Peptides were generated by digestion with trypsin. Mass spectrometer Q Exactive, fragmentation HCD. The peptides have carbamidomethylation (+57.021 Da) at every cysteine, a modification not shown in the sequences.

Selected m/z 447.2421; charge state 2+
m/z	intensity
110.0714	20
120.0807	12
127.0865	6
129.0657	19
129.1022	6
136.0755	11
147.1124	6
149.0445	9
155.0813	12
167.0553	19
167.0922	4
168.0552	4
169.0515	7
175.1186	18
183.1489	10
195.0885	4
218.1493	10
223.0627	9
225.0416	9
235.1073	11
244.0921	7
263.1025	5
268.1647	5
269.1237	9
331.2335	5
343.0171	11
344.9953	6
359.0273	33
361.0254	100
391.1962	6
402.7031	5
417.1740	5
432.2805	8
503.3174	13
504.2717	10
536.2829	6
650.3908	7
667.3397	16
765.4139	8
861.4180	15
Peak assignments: imm(F) 120.08, b2 129.07, y1-H2O 129.10, y1 147.11, y2 218.15, b3 244.09, y3 331.23, y4 432.28, y5 503.32, y6 650.39, y7 765.41
Top hit: GADFATLAK (prob. 99%)
Mods: none
Elemental formula: C40H64N10O13
Bond coverage: 7 of 8
Residues the ladder does not order: G1-A2